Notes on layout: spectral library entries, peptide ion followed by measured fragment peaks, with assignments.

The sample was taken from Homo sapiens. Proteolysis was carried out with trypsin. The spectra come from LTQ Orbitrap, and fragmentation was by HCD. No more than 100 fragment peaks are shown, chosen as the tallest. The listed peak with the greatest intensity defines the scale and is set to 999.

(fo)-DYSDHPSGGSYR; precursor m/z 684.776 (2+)
110.072 271 imm(H)
120.081 68
136.076 115 imm(Y)
147.809 13
149.046 15
158.093 13 y1-NH3+
175.120 53 y1+
177.104 10
191.119 13
196.660 11
219.115 13
221.085 19
225.045 16
225.099 34 internal DH-CO
235.119 22 internal HP
239.094 19
242.150 12
253.095 20 internal DH
255.147 54
256.147 11
258.146 22
262.153 213
276.136 39
279.100 27 a2+
280.169 14
299.064 21
307.095 41 b2+
340.128 18 internal SDH
341.020 21
343.212 29
348.120 14
355.073 66
356.071 14
359.031 84
362.177 36 y7++
376.116 32 b3-H2O+
394.127 14 b3+
406.185 25
417.174 14
421.704 63 y8-H2O++
425.204 16
426.273 14
429.092 93
430.708 124 y8++
434.182 24
444.285 151
458.236 20
475.198 20
482.238 17 y4+
488.226 18 y9++
491.143 27 b4-H2O+
503.195 25 internal YSDH
522.740 15
531.737 39 y10++
535.198 10
539.258 49 y5+
573.273 16
574.268 10
597.263 12
604.269 19 y11-H2O++
613.270 120 y11++
618.221 122 a5+
625.000 20
625.333 16
626.295 105 y6+
627.607 10
628.206 19 b5-H2O+
630.288 90
632.277 11
646.215 174 b5+
654.285 12
656.326 21
662.985 21
663.316 38
666.774 14
667.276 18
675.298 20
675.776 124 precursor-H2O++
701.326 70
705.340 25 y7-H2O+
706.326 35 y7-NH3+
723.347 999 y7+
776.881 25
777.382 57
808.887 15
809.377 20
860.408 85 y8+
870.403 24
871.423 22
975.430 34 y9+
976.452 44
982.457 12
999.495 14
1013.354 13
1020.519 36
1031.378 19 b10+
1062.463 27 y10+
Reliability: 85%

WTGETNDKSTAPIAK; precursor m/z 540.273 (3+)
110.071 68
129.103 336 y1-H2O+
130.066 381
130.087 126 y1-NH3+
132.081 301
136.076 218
141.066 32 internal TG-H2O
142.066 29
144.082 32
147.113 271 y1+
159.078 45 internal TG
159.092 999 imm(W)
160.076 43
170.061 344
170.097 90
183.150 60 internal PI-CO
187.071 36 internal GE
187.088 42
197.109 40
198.090 35
199.088 33
200.140 78 y2-H2O+
201.123 33 y2-NH3+
211.144 39 internal PI
215.119 86
216.115 75
218.150 419 y2+
226.119 51
242.130 115
243.113 69
249.161 336
251.151 32
260.140 104 a2+
270.108 31
271.109 151
277.156 79
282.181 80 internal API
288.132 94 b2+
300.134 31
301.061 31
301.132 44
328.125 62
331.232 49 y3+
400.729 41
408.757 34
428.288 422 y4+
429.178 47
436.250 76
457.254 278 y9-NH3++
466.900 47
499.324 122 y5+
501.725 35
514.273 34 y10-NH3++
517.192 31
519.721 46
519.914 30
520.225 65
522.790 67 y10++
523.293 92
525.267 93
525.601 131
528.596 87
534.600 249 precursor-NH3+++
543.241 41
564.806 40
572.286 34
573.312 278 y11++
600.372 128 y6+
617.297 29
618.236 40
628.830 37 y12-H2O++
629.826 36
637.833 108 y12++
648.830 30
657.341 80 y13-H2O++
666.345 820 y13++
673.323 75
687.405 434 y7+
707.863 106 y14-H2O++
716.356 32
716.869 847 y14++
718.331 32
721.862 71
727.862 49
735.853 36
736.362 58
736.868 178
785.359 42
802.369 325
815.501 99 y8+
829.442 29
886.392 32
904.398 113
915.454 32
930.524 48 y9+
987.441 41
1005.450 57
1044.570 58 y10+
1114.528 33
1145.620 44 y11+
Reliability: 99%